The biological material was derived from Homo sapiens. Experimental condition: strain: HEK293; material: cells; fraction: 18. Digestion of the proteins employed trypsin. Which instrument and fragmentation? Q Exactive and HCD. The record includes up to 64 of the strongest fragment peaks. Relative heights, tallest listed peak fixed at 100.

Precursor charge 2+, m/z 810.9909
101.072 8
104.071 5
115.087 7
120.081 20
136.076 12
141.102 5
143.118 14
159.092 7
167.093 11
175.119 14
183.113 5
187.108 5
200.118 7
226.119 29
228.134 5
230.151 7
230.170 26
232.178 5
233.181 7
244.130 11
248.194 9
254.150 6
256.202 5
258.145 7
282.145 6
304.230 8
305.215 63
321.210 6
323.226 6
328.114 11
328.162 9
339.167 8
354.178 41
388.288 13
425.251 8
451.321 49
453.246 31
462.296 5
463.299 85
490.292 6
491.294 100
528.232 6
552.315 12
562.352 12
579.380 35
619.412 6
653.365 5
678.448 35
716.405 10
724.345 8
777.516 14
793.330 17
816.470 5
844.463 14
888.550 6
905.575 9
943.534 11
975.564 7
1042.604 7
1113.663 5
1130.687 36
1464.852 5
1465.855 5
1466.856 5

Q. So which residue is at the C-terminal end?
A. Lysine, K.

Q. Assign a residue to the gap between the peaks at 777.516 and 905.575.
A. The gap is 128.059, which matches glutamine (Q), residue mass 128.059.

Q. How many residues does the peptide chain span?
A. Number of residues: 8.

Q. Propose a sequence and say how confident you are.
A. (tmtpro)-WPQQVVQK(tmtpro)
P(correct): 99%

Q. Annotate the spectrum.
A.
101.072 → Q immonium
159.092 → W immonium
226.119 → int. PQ
228.134 → int. QV
305.215 → intact tag
354.178 → int. PQQ
451.321 → y1
453.246 → int. PQQV
463.299 → a1
491.294 → b1
552.315 → int. PQQVV
562.352 → y2-NH3
579.380 → y2
678.448 → y3
716.405 → b3
777.516 → y4
816.470 → a4
844.463 → b4
888.550 → y5-NH3
905.575 → y5
943.534 → b5
1042.604 → b6
1113.663 → y7-NH3
1130.687 → y7

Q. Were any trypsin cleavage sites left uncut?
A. Missed sites: 0.